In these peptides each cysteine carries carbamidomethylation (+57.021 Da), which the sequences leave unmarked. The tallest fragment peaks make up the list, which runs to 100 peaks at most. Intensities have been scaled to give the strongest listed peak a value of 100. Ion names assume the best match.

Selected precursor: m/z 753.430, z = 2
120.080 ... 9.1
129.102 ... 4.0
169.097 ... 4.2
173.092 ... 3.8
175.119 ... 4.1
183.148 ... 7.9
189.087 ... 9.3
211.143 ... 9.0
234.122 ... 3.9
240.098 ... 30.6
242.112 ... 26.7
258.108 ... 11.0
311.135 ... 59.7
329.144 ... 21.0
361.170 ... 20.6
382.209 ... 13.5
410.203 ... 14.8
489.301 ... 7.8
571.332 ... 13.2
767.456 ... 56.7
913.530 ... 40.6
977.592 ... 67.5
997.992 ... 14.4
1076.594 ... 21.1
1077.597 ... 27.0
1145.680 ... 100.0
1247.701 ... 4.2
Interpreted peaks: int(PA) 169.10 | int(TA) 173.09 | y1 175.12 | int(PL-CO) 183.15 | b2 189.09 | int(PL) 211.14 | b3-H2O 242.11 | b4 361.17 | y8++ 489.30 | y4 571.33 | y6 767.46 | y8 977.59 | y10 1145.68
Candidate peptides:
* STATPAPLPVPLWR | 90%
PTMs: none; Molecular formula: C71H112N18O18; Calculated monoisotopic mass: 1504.8402 Da; Share of listed intensity explained: 55%; Cleavages seen: 6 of 13; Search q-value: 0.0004; Protein match: DNA translocase FtsK (ftsK, Q88FS8); Taxon: Pseudomonas putida; Neutral mass: 1504.845 Da; Residues the ladder does not order: S1-T2, A3-T4, P5-A6, P7-L8, P9-V10, P11-W13

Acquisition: Source organism: Pseudomonas putida KT2440. Experimental condition: strain: PaW85 (KT2440 isogenic); material: whole cells; genotype: wild type; medium: M9 glucose + casamino acids; time: mid-log phase. Digested with trypsin. Spectrometer: LTQ Orbitrap XL.